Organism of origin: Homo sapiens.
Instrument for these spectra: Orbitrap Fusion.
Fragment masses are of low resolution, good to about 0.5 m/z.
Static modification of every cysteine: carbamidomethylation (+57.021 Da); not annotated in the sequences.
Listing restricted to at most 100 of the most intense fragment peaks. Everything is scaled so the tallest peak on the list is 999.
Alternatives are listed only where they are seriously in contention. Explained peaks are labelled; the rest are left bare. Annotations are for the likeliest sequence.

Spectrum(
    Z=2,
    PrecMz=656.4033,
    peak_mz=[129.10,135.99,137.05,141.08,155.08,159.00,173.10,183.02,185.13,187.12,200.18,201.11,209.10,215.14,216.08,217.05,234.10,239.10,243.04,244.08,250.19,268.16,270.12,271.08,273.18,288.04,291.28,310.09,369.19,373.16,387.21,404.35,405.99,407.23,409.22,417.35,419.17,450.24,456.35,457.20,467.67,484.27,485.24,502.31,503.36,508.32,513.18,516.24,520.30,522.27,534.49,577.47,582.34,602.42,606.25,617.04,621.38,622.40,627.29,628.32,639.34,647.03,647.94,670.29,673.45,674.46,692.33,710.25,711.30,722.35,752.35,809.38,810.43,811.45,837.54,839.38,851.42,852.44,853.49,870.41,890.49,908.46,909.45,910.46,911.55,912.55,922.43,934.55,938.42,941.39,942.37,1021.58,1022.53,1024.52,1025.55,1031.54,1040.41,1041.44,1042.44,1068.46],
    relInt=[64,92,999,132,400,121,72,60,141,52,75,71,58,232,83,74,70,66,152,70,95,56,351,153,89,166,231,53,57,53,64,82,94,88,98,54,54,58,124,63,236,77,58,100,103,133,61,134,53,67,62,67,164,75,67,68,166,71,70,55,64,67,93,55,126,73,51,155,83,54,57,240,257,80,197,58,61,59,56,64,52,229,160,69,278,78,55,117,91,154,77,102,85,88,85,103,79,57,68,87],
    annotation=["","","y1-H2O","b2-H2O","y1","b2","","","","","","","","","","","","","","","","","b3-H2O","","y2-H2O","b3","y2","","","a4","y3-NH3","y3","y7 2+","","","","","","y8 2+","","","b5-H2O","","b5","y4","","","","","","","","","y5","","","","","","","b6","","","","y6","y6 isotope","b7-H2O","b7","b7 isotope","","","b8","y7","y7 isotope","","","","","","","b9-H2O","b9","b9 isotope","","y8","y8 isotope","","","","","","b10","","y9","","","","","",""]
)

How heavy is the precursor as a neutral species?
1310.792 Da, the result of (m/z minus 1.00728) times 2.

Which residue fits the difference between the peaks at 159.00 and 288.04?
The step is 129.04; glutamate (E) has residue mass 129.04 and matches it.

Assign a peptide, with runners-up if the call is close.
GTEITHAVVIK[+8.0142]K[+8.0142]
Posterior probability: 0.99

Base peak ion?
m/z 137.05 is y1-H2O: the last residue (K), charge 1+ after loss of water.

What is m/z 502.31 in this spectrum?
The ion at m/z 502.31 is b5, corresponding to the first 5 residues (GTEIT), charge 1+.

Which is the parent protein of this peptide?
Eukaryotic translation initiation factor 3 subunit C-like protein (EIF3CL, B5ME19), residues 322 to 333 (other genes whose proteins hold it: 1).

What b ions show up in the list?
b2, b3, b5, b6, b7, b8, b9 and b10.